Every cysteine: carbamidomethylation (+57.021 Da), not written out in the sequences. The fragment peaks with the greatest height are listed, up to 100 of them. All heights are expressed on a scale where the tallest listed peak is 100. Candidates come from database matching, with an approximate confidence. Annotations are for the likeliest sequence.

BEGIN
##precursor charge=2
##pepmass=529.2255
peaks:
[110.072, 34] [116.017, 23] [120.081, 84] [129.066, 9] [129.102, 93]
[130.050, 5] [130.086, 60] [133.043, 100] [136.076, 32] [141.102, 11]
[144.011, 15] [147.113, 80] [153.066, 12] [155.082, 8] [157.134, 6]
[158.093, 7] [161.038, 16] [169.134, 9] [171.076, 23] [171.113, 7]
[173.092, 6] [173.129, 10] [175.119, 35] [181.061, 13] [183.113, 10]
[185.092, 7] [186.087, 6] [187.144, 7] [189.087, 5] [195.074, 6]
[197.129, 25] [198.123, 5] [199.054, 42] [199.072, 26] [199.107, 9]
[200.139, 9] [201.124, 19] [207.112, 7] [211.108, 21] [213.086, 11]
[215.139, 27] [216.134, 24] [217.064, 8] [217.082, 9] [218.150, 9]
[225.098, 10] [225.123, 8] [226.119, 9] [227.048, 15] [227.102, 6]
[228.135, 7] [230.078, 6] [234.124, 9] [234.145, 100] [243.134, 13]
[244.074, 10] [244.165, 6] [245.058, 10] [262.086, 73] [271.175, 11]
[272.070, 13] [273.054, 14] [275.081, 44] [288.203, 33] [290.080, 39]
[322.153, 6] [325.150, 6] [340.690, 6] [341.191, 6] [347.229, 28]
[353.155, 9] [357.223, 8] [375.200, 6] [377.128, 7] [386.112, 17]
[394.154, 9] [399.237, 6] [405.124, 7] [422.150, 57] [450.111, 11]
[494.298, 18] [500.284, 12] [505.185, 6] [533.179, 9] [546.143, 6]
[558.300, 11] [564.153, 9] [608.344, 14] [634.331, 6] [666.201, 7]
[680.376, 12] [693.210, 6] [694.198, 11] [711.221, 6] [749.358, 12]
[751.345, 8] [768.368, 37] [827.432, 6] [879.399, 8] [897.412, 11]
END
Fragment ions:
120.081  imm. F
129.102  y1-H2O
130.086  y1-NH3
133.043  a1
147.113  y1
173.129  int LS-CO
183.113  int LS-H2O
201.124  int LS
216.134  y2-H2O
234.145  y2
262.086  a2
272.070  b2-H2O
275.081  int CN
290.080  b2
347.229  y3
375.200  int NFL
422.150  int CNF
450.111  b3
494.298  y4
546.143  b4-H2O
564.153  b4
608.344  y5
693.210  b5-H2O
694.198  b5-NH3
711.221  b5
751.345  y6-NH3
768.368  y6
879.399  y7-H2O
897.412  y7
Sequence: CECNFLSK
Assignment confidence: 0.99
Modified residues: only the fixed ones
Chemical formula: C43H68N12O15S2
Monoisotopic mass: 1056.4369 Da
Matched intensity: 54%
Bonds covered: 7 of 7
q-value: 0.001
Observed mass: 1056.436 Da
Order not shown by the fragments: none

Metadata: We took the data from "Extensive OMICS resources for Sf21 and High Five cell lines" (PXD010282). Species in the dataset: Spodoptera frugiperda and Trichoplusia ni. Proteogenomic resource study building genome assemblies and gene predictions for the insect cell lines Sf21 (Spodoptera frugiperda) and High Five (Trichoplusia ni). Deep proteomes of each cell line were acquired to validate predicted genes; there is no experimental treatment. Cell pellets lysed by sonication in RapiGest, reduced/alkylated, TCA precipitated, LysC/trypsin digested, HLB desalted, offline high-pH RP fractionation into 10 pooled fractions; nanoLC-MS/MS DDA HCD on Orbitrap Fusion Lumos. Sample details: strain: Sf21; material: cells; extract: tryptic peptides, high pH reversed-phase prefractionated; method: MaxQuant Andromeda peak list, HCD FTMS. Digestion: trypsin. Peaks come from MaxQuant's processed lists, in which most multiply charged fragments are given as 1+.